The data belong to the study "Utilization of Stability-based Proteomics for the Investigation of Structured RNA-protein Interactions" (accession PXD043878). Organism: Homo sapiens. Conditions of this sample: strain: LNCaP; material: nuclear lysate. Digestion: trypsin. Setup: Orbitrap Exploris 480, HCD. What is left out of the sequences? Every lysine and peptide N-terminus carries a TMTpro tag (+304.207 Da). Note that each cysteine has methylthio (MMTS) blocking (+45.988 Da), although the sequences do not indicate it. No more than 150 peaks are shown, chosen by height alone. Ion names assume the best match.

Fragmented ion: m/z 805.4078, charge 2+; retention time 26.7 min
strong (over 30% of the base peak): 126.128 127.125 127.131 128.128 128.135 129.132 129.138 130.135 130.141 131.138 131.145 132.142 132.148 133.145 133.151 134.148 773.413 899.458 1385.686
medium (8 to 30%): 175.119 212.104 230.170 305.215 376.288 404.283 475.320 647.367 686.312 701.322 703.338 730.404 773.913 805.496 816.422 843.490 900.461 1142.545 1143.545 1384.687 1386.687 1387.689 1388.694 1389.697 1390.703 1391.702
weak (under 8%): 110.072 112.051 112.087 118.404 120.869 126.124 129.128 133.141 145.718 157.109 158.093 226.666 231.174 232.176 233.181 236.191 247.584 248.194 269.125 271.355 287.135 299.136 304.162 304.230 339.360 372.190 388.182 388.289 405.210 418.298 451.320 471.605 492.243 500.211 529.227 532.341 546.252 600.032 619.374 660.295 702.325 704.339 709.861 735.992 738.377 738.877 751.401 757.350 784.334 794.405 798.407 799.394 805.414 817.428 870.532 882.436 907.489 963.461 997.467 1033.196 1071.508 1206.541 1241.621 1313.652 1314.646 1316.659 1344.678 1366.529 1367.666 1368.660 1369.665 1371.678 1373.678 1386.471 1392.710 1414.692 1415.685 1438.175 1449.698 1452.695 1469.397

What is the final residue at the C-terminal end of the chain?
The residue is arginine (R).

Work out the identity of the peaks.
[(175.119, "y1+ +R"), (304.162, "y2+ +E"), (405.210, "y3+ +T"), (492.243, "y4+ +S"), (703.338, "y6+ +PN"), (816.422, "y7+ +L"), (963.461, "y8+ +M(ox)"), (1206.541, "y11+ +AGD"), (404.283, "b1+ +V"), (475.320, "b2+ +A"), (532.341, "b3+ +G"), (647.367, "b4+ +D"), (794.405, "b5+ +M(ox)"), (907.489, "b6+ +L"), (157.109, "y1-H2O+"), (158.093, "y1-NH3+"), (287.135, "y2-NH3+"), (388.182, "y3-NH3+"), (686.312, "y6-NH3+"), (798.407, "y7-H2O+"), (799.394, "y7-NH3+"), (899.458, "y8-CH4SO+"), (1071.508, "y10-CH4SO+"), (1142.545, "y11-CH4SO+"), (730.404, "b5-CH4SO+"), (843.490, "b6-CH4SO+"), (376.288, "a1+"), (619.374, "a4+"), (773.413, "precursor-CH4SO++"), (805.414, "precursor++"), (299.136, "internal PNS"), (529.227, "internal PNSTE"), (112.087, "imm(R-NH3)"), (305.215, "cleaved tag"), (126.124, "reporter"), (126.128, "reporter"), (127.125, "reporter"), (127.131, "reporter"), (128.128, "reporter"), (128.135, "reporter"), (129.128, "reporter"), (129.132, "reporter"), (129.138, "reporter"), (130.135, "reporter"), (130.141, "reporter"), (131.138, "reporter"), (131.145, "reporter"), (132.142, "reporter"), (132.148, "reporter"), (133.141, "reporter"), (133.145, "reporter"), (133.151, "reporter"), (134.148, "reporter"), (704.339, "y6+ isotope"), (773.913, "precursor-CH4SO++ isotope"), (817.428, "y7+ isotope"), (900.461, "y8-CH4SO+ isotope"), (1143.545, "y11-CH4SO+ isotope")]

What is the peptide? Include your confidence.
* VAGDM(ox)LPNSTER | almost certain, 99%